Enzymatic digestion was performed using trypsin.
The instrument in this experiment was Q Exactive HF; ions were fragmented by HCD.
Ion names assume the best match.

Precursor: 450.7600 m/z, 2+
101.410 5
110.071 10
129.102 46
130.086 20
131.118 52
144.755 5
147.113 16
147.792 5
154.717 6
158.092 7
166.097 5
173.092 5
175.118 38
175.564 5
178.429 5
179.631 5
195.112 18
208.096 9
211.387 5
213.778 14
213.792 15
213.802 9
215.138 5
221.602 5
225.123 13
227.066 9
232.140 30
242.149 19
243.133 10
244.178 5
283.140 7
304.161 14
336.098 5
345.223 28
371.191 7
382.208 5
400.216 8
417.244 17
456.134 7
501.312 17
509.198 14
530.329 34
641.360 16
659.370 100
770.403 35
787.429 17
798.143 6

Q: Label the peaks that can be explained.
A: 158.092 -> y1-NH3+; 175.118 -> y1+; 215.138 -> internal-EL-CO; 225.123 -> b2-NH3+; 242.149 -> b2+; 243.133 -> internal-EL; 304.161 -> y2+; 371.191 -> b3+; 400.216 -> y3-NH3+; 417.244 -> y3+; 530.329 -> y4+; 641.360 -> y5-H2O+; 659.370 -> y5+; 770.403 -> y6-NH3+; 787.429 -> y6+

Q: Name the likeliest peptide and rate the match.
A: LQELLER, 90%; LQEILER, 5%

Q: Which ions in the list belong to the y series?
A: y1, y2, y3, y4, y5 and y6.

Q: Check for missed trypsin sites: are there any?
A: Missed cleavages: none.